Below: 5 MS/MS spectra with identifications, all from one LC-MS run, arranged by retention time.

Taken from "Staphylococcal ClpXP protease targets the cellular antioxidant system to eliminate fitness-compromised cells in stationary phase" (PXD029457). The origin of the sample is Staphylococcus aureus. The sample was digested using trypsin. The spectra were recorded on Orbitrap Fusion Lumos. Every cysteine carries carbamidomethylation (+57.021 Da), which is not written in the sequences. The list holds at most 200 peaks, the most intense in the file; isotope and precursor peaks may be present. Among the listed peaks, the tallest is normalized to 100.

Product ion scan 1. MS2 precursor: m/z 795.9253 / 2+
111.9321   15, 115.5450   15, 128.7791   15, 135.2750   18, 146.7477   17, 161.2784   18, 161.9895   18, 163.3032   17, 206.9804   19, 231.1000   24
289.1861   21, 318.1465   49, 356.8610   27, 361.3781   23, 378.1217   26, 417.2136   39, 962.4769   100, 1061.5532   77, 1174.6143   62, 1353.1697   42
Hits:
1. IGM[Oxidation]VIVATESAVDAAK - 90%
Interpreted peaks:
| m/z | ion |
|---|---|
| 289.1861 | y3 |
| 962.4769 | y10 |
| 1061.5532 | y11 |
| 1174.6143 | y12 |
| 318.1465 | b3 |
| 417.2136 | b4 |

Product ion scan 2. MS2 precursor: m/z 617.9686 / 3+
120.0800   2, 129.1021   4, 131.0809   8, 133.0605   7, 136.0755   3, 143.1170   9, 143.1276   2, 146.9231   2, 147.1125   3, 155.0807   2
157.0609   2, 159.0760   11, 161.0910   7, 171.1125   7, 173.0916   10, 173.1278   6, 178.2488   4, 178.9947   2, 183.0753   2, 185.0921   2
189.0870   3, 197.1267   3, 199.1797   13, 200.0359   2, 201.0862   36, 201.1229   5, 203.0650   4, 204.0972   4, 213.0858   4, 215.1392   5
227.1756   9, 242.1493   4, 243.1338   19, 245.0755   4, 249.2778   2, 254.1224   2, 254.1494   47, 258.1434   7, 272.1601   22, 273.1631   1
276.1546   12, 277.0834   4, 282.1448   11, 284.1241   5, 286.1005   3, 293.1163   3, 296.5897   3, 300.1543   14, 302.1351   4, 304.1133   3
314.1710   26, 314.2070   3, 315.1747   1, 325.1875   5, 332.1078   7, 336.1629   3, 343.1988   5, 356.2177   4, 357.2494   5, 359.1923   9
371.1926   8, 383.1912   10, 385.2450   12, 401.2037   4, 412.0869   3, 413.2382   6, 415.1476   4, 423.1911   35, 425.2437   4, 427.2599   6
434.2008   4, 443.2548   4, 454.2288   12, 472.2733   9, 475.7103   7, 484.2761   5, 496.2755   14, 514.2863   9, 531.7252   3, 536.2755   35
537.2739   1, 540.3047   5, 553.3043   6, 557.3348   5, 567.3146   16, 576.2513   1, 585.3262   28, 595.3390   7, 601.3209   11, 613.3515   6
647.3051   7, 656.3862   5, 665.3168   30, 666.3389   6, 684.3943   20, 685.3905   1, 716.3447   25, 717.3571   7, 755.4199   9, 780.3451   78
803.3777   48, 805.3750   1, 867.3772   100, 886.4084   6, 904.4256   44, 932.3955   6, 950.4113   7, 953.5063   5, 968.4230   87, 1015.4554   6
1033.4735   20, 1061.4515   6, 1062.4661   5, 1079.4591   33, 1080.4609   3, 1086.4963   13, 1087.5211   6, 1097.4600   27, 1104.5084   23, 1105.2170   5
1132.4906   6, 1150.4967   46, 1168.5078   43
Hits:
1. ASLIEAVAETSDELM[Oxidation]EK - 99%
Interpreted peaks:
| m/z | ion |
|---|---|
| 147.1125 | y1 |
| 276.1546 | y2 |
| 423.1911 | y3 |
| 536.2755 | y4 |
| 665.3168 | y5 |
| 780.3451 | y6 |
| 867.3772 | y7 |
| 968.4230 | y8 |
| 1097.4600 | y9 |
| 1168.5078 | y10 |
| 159.0760 | b2 |
| 272.1601 | b3 |
| 385.2450 | b4 |
| 514.2863 | b5 |
| 585.3262 | b6 |
| 684.3943 | b7 |
| 755.4199 | b8 |
| 129.1021 | y1-H2O |
| 258.1434 | y2-H2O |
| 359.1923 | y3-CH4SO |
| 472.2733 | y4-CH4SO |
| 601.3209 | y5-CH4SO |
| 647.3051 | y5-H2O |
| 716.3447 | y6-CH4SO |
| 803.3777 | y7-CH4SO |
| 904.4256 | y8-CH4SO |
| 950.4113 | y8-H2O |
| 475.7103 | y8-H2O++ |
| 1033.4735 | y9-CH4SO |
| 1079.4591 | y9-H2O |
| 1104.5084 | y10-CH4SO |
| 1150.4967 | y10-H2O |
| 254.1494 | b3-H2O |
| 496.2755 | b5-H2O |
| 567.3146 | b6-H2O |
| 131.0809 | a2 |
| 357.2494 | a4 |
| 143.1170 | AV-CO internal |
| 161.0910 | TS-CO internal |
| 171.1125 | AV internal |
| 173.0916 | EA-CO internal |
| 173.1278 | SL-CO internal |
| 183.0753 | EA-H2O internal |
| 189.0870 | TS internal |
| 199.1797 | LI-CO internal |
| 201.0862 | EA internal |
| 201.1229 | SL internal |
| 203.0650 | SD internal |
| 215.1392 | IE-CO internal |
| 227.1756 | LI internal |
| 242.1493 | AVA internal |
| 243.1338 | IE internal |
| 245.0755 | DE internal |
| 277.0834 | M[Oxidation]E internal |
| 282.1448 | EAV-H2O internal |
| 284.1241 | AET-H2O internal |
| 286.1005 | TSD-H2O internal |
| 300.1543 | EAV internal |
| 302.1351 | AET internal |
| 304.1133 | TSD internal |
| 314.1710 | IEA internal |
| 314.2070 | SLI internal |
| 332.1078 | SDE internal |
| 356.2177 | LIE internal |
| 371.1926 | EAVA internal |
| 401.2037 | VAET internal |
| 413.2382 | IEAV internal |
| 273.1631 | b3 13C |
| 315.1747 | IEA internal 13C |
| 537.2739 | y4 13C |
| 1080.4609 | y9-H2O 13C |

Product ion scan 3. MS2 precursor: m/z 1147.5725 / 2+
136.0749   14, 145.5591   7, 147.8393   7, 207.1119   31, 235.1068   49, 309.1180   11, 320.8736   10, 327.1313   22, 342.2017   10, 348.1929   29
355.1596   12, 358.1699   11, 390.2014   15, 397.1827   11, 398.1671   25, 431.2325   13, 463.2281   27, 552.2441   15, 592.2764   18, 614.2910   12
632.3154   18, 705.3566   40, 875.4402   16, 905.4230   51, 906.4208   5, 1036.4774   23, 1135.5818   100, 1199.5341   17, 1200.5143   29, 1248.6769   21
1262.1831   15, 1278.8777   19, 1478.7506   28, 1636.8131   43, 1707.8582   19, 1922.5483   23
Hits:
1. QSQAATASATELPYAVLEAMGGK - 90%
Interpreted peaks:
| m/z | ion |
|---|---|
| 463.2281 | y5 |
| 592.2764 | y6 |
| 705.3566 | y7 |
| 1135.5818 | y11 |
| 1248.6769 | y12 |
| 1478.7506 | y14 |
| 1636.8131 | y16 |
| 1707.8582 | y17 |
| 327.1313 | b3-NH3 |
| 397.1827 | b4-H2O |
| 398.1671 | b4-NH3 |
| 207.1119 | YA-CO internal |
| 235.1068 | YA internal |
| 342.2017 | VLE internal |
| 358.1699 | SQAA internal |
| 136.0749 | imm. Y |

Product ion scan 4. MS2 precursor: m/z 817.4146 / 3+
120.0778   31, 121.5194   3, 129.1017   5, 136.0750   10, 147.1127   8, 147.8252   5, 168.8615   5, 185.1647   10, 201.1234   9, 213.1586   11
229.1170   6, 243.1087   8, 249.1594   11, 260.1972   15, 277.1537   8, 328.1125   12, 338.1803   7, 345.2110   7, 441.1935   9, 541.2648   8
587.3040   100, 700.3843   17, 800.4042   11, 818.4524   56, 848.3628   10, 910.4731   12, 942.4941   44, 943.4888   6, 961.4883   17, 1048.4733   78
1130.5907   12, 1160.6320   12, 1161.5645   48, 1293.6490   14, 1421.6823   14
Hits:
1. LSHFSFVDDIFTVNQIPDDLK - 90%
Interpreted peaks:
| m/z | ion |
|---|---|
| 147.1127 | y1 |
| 260.1972 | y2 |
| 587.3040 | y5 |
| 700.3843 | y6 |
| 942.4941 | y8 |
| 201.1234 | b2 |
| 338.1803 | b3 |
| 1048.4733 | b9 |
| 1161.5645 | b10 |
| 129.1017 | y1-H2O |
| 800.4042 | b7-H2O |
| 229.1170 | DI internal |
| 243.1087 | NQ internal |
| 328.1125 | PDD internal |

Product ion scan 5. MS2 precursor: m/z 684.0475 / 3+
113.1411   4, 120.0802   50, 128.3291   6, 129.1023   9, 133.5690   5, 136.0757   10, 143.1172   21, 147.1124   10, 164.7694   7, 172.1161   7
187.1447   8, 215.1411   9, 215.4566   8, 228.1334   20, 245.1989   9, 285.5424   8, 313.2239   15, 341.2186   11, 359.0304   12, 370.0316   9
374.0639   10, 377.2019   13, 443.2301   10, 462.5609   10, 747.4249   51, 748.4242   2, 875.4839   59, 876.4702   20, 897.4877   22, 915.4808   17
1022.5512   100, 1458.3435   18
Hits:
1. GLGIINVM[Oxidation]TLFGAGSILTEK - 90%
Interpreted peaks:
| m/z | ion |
|---|---|
| 147.1124 | y1 |
| 377.2019 | y3 |
| 747.4249 | y7 |
| 875.4839 | y9 |
| 1022.5512 | y10 |
| 228.1334 | b3 |
| 341.2186 | b4 |
| 129.1023 | y1-H2O |
| 897.4877 | b9-H2O |
| 143.1172 | a2 |
| 313.2239 | a4 |
| 120.0802 | imm. F |
| 748.4242 | y7 13C |